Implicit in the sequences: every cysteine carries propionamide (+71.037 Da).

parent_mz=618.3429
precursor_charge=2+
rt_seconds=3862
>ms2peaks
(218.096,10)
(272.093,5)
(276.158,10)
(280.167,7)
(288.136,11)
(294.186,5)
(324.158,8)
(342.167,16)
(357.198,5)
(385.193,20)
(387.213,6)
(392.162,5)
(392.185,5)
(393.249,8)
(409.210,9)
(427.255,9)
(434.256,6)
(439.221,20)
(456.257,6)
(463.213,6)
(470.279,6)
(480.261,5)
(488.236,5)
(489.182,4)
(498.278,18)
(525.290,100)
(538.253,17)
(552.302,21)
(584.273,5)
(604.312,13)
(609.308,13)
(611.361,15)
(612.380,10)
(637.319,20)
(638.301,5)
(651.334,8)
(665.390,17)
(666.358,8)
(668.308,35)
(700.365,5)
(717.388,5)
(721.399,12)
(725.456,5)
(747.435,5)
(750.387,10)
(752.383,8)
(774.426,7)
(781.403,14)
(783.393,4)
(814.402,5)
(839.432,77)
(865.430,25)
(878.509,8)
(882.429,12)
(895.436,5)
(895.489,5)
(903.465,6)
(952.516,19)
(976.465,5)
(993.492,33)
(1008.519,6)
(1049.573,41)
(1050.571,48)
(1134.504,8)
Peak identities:
y2: 276.158
y3: 439.221
y4: 552.302
y5: 665.390
y6: 839.432
y7: 952.516
y8: 1049.573
y8^2: 525.290
b6-H2O: 666.358
internal PLC: 385.193
internal PLCI: 498.278
internal PLCIL: 611.361
internal PLCILY: 774.426
y8+i: 1050.571
Top hit: SVPLCILYEK (0.99)
Calculated mass: 1234.6631 Da; Bond coverage: 7 of 9; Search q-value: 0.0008; Source protein: Protein-glutamine gamma-glutamyltransferase 2 (TGM2, P21980); Protein positions: 541-550; Organism: Homo sapiens; Stretches of unproven order: S1-V2, E9-K10

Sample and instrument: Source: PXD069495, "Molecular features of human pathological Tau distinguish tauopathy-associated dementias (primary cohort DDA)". This sample is of Homo sapiens origin. The sample: material: cerebral cortex; clinical group: Alzheimer disease; extract: sarkosyl-insoluble fraction. The peptides result from digestion with trypsin. Instrument: timsTOF Pro.